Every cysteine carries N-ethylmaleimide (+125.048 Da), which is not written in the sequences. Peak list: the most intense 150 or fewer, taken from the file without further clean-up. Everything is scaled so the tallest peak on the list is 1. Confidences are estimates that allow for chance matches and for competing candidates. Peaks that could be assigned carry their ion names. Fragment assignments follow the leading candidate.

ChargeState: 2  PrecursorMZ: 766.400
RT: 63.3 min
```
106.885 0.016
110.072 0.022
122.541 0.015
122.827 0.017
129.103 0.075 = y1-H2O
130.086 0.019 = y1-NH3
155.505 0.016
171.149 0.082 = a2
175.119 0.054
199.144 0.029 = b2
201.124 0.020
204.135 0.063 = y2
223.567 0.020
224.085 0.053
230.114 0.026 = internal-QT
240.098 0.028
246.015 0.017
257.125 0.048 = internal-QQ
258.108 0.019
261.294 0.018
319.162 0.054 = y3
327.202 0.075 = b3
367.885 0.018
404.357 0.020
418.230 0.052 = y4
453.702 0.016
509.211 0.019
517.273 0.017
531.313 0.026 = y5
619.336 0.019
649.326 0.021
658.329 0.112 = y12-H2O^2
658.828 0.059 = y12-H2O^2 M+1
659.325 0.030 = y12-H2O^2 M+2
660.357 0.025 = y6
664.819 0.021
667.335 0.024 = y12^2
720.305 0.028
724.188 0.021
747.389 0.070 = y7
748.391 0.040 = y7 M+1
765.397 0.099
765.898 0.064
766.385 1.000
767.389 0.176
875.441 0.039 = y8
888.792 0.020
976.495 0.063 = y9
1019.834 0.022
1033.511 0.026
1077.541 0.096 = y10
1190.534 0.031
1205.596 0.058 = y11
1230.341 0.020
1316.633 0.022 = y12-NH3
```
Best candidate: VVQQTTQSELVN(+0.98)GK
Confidence in the match: very high
Modifications: deamidation on N12 | Molecular formula: C64H110N18O25 | Calculated monoisotopic mass: 1530.7890 Da | Explained intensity: 38% | Bond coverage: 11 of 13 | Source protein: Filamin-A (cher, Q9VEN1) | Residues the ladder does not order: G13-K14

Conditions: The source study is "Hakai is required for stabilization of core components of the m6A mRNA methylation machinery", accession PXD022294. Organism of origin: Drosophila melanogaster. The digest was prepared with trypsin. Instrument used: Q Exactive Plus. Fragmentation used: HCD.